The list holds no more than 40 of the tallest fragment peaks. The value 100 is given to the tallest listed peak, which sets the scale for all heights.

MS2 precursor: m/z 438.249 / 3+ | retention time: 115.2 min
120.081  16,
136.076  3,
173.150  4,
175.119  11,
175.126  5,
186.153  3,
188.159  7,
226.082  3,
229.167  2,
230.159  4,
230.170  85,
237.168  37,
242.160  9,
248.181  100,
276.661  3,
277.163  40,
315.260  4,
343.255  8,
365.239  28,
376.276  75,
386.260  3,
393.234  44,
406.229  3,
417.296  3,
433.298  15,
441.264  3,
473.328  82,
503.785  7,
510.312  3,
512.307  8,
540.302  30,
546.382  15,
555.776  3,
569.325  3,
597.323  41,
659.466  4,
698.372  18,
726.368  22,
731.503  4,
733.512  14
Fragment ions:
- y1, 376.276
- y2, 473.328
- y2 2+, 237.168
- b1, 393.234
- b2, 540.302
- b3, 597.323
- b4, 726.368
- a1, 365.239
- a2, 512.307
- a3, 569.325
- a4, 698.372
- immonium F, 120.081
- immonium Y, 136.076
- cleaved tag, 230.170
Hits: {"[TMT6plex]-YFGENPK[TMT6plex]": "99%"}
Mods: a TMT 6/10/11-plex tag on the N-terminus and a TMT 6/10/11-plex tag on K7 | Molecular formula: C56[13C]8H95N11[15N]2O16 | Matched intensity: 64% | Bond coverage: 6 of 6

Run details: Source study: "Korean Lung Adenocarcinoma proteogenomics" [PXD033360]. The sample is from Homo sapiens. Sample details: material: lung tissue; clinical group: never-smoker lung adenocarcinoma without EGFR or ALK alteration; extract: tryptic peptides, high-pH reversed-phase fraction, global proteome; fraction: 4. Digest: trypsin. Instrument: Q Exactive; fragmentation: HCD.